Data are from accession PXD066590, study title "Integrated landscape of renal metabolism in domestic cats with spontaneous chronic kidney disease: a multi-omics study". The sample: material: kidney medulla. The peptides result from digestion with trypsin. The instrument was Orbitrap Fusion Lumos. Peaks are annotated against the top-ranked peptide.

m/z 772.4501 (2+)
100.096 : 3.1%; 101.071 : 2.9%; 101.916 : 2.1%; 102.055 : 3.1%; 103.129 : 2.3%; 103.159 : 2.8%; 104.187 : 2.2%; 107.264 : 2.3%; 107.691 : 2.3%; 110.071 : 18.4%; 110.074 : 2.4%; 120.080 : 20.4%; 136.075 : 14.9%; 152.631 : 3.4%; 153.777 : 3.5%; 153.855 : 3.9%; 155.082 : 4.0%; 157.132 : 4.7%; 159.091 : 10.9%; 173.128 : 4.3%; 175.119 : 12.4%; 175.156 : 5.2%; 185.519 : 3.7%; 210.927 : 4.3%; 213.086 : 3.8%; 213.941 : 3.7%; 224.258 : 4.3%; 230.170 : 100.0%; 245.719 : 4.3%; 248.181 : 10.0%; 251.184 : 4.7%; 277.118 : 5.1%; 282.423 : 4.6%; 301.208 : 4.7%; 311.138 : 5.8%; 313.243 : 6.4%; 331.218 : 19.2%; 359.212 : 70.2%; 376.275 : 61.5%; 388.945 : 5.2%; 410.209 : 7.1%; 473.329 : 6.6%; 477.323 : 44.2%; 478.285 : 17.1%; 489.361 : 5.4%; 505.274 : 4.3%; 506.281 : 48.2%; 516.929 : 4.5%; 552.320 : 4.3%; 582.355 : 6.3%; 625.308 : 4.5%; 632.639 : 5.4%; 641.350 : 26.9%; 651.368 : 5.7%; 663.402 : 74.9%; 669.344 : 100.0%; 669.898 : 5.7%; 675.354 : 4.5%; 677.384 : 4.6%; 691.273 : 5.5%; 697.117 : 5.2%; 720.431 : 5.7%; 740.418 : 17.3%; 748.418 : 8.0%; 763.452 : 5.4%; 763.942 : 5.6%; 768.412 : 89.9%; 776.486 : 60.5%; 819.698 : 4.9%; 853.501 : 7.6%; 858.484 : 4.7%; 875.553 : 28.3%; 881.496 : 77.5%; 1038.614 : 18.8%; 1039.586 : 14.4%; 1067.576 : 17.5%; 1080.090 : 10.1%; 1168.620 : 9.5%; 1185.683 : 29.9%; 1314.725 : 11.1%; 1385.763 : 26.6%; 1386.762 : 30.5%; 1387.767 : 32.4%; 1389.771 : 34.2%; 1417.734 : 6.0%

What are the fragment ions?
y(1)+ +K[+229.1629] = 376.275; y(2)+ +T = 477.323; y(3)+ +W = 663.402; y(4)+ +L = 776.486; y(5)+ +V = 875.553; y(6)+ +Y = 1038.614; y(7)+ +F = 1185.683; b(1)+ +[+229.1629]-E = 359.212; b(2)+ +F = 506.281; b(3)+ +Y = 669.344; b(4)+ +V = 768.412; b(5)+ +L = 881.496; b(6)+ +W = 1067.576; b(7)+ +T = 1168.620; a(1)+ = 331.218; a(2)+ = 478.285; a(3)+ = 641.350; a(4)+ = 740.418; a(5)+ = 853.501; a(6)+ = 1039.586; parent-NH3++ = 763.942; int. FY = 311.138; int. FYV = 410.209; imm. E = 102.055; imm. F = 120.080; imm. Y = 136.075; imm. W = 159.091; intact tag = 230.170

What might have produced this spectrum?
{"[+229.1629]-EFYVLWTK[+229.1629]": "near certain, 99%"}

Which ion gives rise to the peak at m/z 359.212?
Peak m/z 359.212 -> b(1)+: the first residue (E), charge 1+.